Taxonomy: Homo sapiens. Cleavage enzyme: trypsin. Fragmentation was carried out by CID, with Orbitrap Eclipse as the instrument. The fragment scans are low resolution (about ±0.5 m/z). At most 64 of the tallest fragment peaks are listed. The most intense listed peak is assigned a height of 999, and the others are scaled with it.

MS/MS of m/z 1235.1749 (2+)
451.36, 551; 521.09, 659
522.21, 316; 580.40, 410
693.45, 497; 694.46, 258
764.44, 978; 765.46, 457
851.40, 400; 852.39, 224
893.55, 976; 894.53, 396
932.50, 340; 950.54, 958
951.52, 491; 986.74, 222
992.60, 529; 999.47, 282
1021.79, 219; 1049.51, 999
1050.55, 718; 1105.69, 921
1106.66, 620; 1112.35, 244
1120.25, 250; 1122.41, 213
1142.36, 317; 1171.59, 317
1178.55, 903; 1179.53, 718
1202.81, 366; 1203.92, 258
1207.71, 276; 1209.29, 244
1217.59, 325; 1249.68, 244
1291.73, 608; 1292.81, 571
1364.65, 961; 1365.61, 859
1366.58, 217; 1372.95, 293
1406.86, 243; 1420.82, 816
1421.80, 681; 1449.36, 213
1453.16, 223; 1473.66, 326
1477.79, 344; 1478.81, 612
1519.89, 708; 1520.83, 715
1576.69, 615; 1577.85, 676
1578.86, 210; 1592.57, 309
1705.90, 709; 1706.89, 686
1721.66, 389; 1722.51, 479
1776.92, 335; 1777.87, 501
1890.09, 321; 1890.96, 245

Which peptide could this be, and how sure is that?
  (+304.21)-GLC(+57.02)ESVVEADLVEALEK(+304.21) (confidence 0.99)

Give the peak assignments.
451.36 [y1]; 580.40 [y2]; 693.45 [y3]; 694.46 [y3 13C]; 764.44 [b4 or y4]; 851.40 [b5]; 852.39 [b5 13C]; 893.55 [y5]; 894.53 [y5 13C]; 932.50 [b6-H2O]; 950.54 [b6]; 951.52 [b6 13C]; 992.60 [y6]; 1049.51 [b7]; 1050.55 [b7 13C]; 1105.69 [y7]; 1106.66 [y7 13C]; 1178.55 [b8]; 1179.53 [b8 13C]; 1249.68 [b9]; 1291.73 [y9]; 1292.81 [y9 13C]; 1364.65 [b10]; 1365.61 [b10 13C]; 1420.82 [y10]; 1421.80 [y10 13C]; 1477.79 [b11]; 1519.89 [y11]; 1520.83 [y11 13C]; 1576.69 [b12]; 1577.85 [b12 13C]; 1705.90 [y13 or b13]; 1776.92 [b14]; 1890.09 [b15]; 1890.96 [b15 13C]

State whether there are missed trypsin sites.
The peptide contains none.

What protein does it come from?
Heterogeneous nuclear ribonucleoprotein L-like (HNRNPLL, Q8WVV9), residues 82 to 98.